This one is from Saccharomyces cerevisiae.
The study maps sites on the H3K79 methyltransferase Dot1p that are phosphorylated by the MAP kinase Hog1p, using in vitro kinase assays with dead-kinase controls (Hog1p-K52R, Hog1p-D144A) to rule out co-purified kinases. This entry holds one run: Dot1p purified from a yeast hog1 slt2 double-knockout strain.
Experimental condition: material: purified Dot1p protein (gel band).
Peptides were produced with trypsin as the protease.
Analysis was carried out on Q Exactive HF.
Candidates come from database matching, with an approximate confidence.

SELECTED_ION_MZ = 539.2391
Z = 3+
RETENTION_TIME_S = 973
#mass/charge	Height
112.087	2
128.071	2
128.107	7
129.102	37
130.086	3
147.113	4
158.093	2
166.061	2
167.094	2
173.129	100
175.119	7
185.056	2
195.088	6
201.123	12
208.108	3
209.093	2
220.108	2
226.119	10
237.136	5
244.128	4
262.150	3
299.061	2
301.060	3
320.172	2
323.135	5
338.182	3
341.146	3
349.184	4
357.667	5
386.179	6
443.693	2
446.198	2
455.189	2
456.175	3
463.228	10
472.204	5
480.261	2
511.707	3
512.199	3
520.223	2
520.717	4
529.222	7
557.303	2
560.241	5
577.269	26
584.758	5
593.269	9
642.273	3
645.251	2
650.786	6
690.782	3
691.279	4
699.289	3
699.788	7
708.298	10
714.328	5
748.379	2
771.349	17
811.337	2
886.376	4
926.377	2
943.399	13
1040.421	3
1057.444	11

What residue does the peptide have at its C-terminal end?
Arginine [R].

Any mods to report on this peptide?
No modifications to list.

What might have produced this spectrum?
* SIDDKNGDGHNNSSR (confidence 99%)

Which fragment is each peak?
175.12 -> y1, 262.15 -> y2, 349.18 -> y3, 463.23 -> y4, 577.27 -> y5, 714.33 -> y6, 357.67 -> y6^2+, 771.35 -> y7, 386.18 -> y7^2+, 886.38 -> y8, 443.69 -> y8^2+, 943.40 -> y9, 472.20 -> y9^2+, 1057.44 -> y10, 529.22 -> y10^2+, 593.27 -> y11^2+, 650.79 -> y12^2+, 708.30 -> y13^2+, 201.12 -> b2, 520.22 -> b10^2+, 158.09 -> y1-NH3, 446.20 -> y4-NH3, 560.24 -> y5-NH3, 926.38 -> y9-NH3, 1040.42 -> y10-NH3, 584.76 -> y11-NH3^2+, 642.27 -> y12-NH3^2+, 699.29 -> y13-H2O^2+, 699.79 -> y13-NH3^2+, 511.71 -> b10-NH3^2+, 173.13 -> a2, 167.09 -> internal-GH-CO, 195.09 -> internal-GH, 244.13 -> internal-DK, 112.09 -> imm R-NH3

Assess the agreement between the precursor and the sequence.
The error is -1.7 ppm, given a calculated m/z of 539.2400.

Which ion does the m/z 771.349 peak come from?
The peak at m/z 771.349 is the ion y7, which here means the last 7 residues (GHNNSSR), charge 1+.

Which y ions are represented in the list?
y1, y2, y3, y4, y5, y6, y7, y8, y9, y10, y11, y12 and y13.